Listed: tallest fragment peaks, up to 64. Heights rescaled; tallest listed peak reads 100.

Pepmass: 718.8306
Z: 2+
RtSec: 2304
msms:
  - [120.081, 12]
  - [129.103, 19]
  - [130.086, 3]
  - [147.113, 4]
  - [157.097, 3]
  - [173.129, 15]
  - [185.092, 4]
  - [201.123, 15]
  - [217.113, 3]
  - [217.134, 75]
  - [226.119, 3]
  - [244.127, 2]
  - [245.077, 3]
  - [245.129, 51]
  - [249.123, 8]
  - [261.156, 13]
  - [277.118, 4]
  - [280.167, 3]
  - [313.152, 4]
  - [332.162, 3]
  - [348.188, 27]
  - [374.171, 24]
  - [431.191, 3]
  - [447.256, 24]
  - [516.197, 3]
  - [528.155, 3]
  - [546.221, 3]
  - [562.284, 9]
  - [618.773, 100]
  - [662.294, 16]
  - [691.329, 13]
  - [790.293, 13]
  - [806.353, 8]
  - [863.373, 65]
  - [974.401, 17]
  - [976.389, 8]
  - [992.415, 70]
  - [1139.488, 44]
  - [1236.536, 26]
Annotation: 120.081 (imm F), 129.103 (y1-H2O), 130.086 (y1-NH3), 147.113 (y1), 157.097 (internal-SP-CO), 173.129 (a2), 185.092 (internal-SP), 201.123 (b2), 217.134 (internal-PF-CO), 244.127 (y2-NH3), 245.077 (internal-DE), 245.129 (internal-PF), 249.123 (internal-FE-CO), 261.156 (y2), 277.118 (internal-FE), 280.167 (b3-H2O), 332.162 (internal-SPF), 348.188 (y3), 374.171 (internal-PFE), 431.191 (internal-PFEG), 447.256 (y4), 546.221 (internal-PFEGD), 562.284 (y5), 618.773 (y11++), 662.294 (y12++), 691.329 (y6), 806.353 (y7), 863.373 (y8), 974.401 (y9-H2O), 992.415 (y9), 1139.488 (y10), 1236.536 (y11)
Proposed peptide: ISPFEGDEDVSNK
Est. probability: 99%
Chemical formula: C61H93N15O25
Theoretical neutral mass: 1435.6467 Da
Mass error: -0.0 ppm
Cleavages seen: 12 of 12
Measured neutral mass: 1435.647 Da
Residues the ladder does not order: none

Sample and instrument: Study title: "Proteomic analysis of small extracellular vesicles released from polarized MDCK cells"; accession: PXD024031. Species sampled: Canis lupus familiaris. Experimental condition: strain: MDCK; material: small extracellular vesicles (100,000 g pellet) from conditioned medium; medium: culture medium without fetal bovine serum. The sample was digested using trypsin. Spectra were acquired on Q Exactive.